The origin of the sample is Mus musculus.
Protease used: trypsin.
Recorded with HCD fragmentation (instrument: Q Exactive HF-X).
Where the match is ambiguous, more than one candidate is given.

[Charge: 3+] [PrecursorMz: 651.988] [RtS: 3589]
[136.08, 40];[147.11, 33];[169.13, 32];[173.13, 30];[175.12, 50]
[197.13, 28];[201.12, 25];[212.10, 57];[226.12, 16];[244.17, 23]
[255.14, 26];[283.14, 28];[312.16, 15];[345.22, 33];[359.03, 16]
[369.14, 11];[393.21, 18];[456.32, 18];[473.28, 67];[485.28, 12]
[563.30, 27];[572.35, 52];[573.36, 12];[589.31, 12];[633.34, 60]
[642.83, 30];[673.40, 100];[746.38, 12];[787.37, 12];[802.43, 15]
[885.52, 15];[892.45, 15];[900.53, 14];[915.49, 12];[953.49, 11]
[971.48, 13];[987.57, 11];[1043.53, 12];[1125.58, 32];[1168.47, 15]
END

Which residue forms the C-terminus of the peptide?
The residue is arginine (R).

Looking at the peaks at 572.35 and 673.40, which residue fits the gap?
Peak-to-peak difference 101.05; matches threonine (T), residue mass 101.05.

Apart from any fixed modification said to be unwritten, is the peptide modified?
No reportable modification.

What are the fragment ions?
169.13 internal PV-CO, 173.13 internal TV-CO, 175.12 y1+, 197.13 internal PV, 201.12 internal TV, 212.10 b3+, 226.12 internal GPA, 255.14 a4+, 283.14 b4+, 312.16 internal PVD, 345.22 y3+, 473.28 y4+, 485.28 y10-H2O++, 572.35 y5+, 673.40 y6+, 900.53 y9+, 1168.47 b13+

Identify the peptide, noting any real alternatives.
GGPAPVDEEDSGGLTVQGLR, probability 99%

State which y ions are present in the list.
y1, y3, y4, y5, y6 and y9.

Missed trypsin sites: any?
No missed cleavages.

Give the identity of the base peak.
The ion y6+ accounts for m/z 673.40: the last 6 residues (TVQGLR), charge 1+.